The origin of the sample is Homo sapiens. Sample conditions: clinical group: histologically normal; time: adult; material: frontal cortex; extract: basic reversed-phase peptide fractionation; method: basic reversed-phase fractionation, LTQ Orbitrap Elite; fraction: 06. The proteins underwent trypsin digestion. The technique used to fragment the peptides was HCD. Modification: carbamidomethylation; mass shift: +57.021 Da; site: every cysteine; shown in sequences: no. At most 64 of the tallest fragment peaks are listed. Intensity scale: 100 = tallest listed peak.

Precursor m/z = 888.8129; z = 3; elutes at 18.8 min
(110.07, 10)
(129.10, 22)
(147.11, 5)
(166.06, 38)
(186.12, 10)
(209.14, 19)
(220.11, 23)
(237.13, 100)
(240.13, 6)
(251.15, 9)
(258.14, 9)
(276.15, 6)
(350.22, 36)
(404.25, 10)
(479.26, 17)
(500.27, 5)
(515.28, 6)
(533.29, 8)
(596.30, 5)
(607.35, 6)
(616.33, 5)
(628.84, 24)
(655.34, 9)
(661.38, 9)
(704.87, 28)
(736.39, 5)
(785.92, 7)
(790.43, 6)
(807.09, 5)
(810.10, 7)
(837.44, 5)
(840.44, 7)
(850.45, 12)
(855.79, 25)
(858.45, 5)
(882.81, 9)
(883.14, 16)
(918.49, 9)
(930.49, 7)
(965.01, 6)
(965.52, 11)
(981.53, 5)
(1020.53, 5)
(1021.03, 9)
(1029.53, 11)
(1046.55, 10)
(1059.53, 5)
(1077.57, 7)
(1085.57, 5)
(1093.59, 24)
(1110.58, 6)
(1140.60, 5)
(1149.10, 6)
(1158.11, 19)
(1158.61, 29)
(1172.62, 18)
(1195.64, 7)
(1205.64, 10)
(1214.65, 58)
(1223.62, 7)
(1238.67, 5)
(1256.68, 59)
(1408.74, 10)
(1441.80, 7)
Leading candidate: VHLEKETKEEGKPLQQEKEKEK - 99%
Modified residues: none
Mass error: +1.4 ppm
Source protein: Neurofilament medium polypeptide (NEFM, P07197)
Precursor neutral mass: 2663.417 Da
Peak identities: 147.11 -> y1, 276.15 -> y2, 404.25 -> y3, 533.29 -> y4, 661.38 -> y5, 790.43 -> y6, 918.49 -> y7, 1046.55 -> y8, 1256.68 -> y10, 628.84 -> y10 2+, 1441.80 -> y12, 785.92 -> y13 2+, 965.01 -> y16 2+, 1029.53 -> y17 2+, 1093.59 -> y18 2+, 1158.11 -> y19 2+, 1214.65 -> y20 2+, 810.10 -> y20 3+, 855.79 -> y21 3+, 237.13 -> b2, 350.22 -> b3, 479.26 -> b4, 240.13 -> b4 2+, 607.35 -> b5, 736.39 -> b6, 837.44 -> b7, 1223.62 -> b10, 1408.74 -> b12, 704.87 -> b12 2+, 129.10 -> y1-H2O, 258.14 -> y2-H2O, 515.28 -> y4-H2O, 1238.67 -> y10-H2O, 1020.53 -> y17-H2O 2+, 1021.03 -> y17-NH3 2+, 1149.10 -> y19-H2O 2+, 209.14 -> a2, 1195.64 -> a10, 882.81 -> prec-H2O 3+, 883.14 -> prec-NH3 3+, 186.12 -> int GK, 251.15 -> int HL, 500.27 -> int LEKE, 596.30 -> int PLQQE, 110.07 -> imm(H), 965.52 -> y16 2+ isotope, 1158.61 -> y19 2+ isotope